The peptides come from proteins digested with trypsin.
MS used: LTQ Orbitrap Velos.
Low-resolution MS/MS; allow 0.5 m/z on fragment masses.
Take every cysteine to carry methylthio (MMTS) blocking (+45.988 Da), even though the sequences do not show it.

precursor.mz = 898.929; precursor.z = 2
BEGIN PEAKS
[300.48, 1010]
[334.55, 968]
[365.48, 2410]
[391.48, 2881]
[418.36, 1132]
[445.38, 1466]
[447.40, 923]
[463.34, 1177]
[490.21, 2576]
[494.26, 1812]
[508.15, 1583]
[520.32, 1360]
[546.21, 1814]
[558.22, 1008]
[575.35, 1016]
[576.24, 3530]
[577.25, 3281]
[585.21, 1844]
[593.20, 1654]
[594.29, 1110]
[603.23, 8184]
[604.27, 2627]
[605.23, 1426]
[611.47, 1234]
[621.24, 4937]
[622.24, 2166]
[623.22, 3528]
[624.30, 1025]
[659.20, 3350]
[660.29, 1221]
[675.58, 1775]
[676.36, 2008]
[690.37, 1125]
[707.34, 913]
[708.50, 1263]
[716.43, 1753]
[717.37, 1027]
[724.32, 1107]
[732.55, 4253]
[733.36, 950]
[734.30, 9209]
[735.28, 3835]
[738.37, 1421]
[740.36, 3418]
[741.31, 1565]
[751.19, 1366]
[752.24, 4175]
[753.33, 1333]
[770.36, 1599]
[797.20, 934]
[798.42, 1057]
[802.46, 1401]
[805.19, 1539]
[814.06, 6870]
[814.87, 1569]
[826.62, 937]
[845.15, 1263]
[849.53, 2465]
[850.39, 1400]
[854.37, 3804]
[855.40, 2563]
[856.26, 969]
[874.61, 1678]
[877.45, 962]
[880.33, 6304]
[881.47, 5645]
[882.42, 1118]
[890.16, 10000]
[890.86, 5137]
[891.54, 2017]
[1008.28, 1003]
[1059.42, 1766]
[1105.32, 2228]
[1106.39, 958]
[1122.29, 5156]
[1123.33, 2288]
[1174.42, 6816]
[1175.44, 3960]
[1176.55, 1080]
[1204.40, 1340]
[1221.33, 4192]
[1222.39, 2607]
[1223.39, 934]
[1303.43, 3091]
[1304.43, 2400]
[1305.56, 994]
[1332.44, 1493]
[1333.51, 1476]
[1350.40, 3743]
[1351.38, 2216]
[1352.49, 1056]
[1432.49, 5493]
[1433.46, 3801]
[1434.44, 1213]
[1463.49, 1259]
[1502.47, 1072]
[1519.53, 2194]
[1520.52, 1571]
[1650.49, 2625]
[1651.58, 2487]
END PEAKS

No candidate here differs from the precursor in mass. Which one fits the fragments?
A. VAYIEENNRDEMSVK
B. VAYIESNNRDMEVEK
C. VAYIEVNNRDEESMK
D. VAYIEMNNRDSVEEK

C, sequence VAYIEVNNRDEESMK. Matched b and y ions: 18 for A, 13 for B, 24 for C and 15 for D.

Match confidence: very high, 99%
Fragment annotation: 890.16 = precursor-18^2; 814.06 = y(13)^2; 1174.42 = b(10); 1432.49 = b(12); 1122.29 = y(9); 732.55 = y(12)^2; 1221.33 = y(10); 1175.44 = b(10) isotope; 1433.46 = b(12) isotope; 1350.40 = y(11); 576.24 = b(5); 623.22 = y(5); 1303.43 = b(11); 1650.49 = b(14); 1222.39 = y(10) isotope; 1651.58 = b(14) isotope; 1304.43 = b(11) isotope; 1123.33 = y(9) isotope; 1105.32 = y(9)-17; 1351.38 = y(11) isotope; 1519.53 = b(13); 1059.42 = b(9); 1520.52 = b(13) isotope; 1332.44 = y(11)-18; 1333.51 = y(11)-18 isotope; 1204.40 = y(10)-17; 1463.49 = y(12); 1502.47 = b(13)-17; 624.30 = y(5) isotope; 558.22 = b(5)-18; 1008.28 = y(8); 1106.39 = y(9)-17 isotope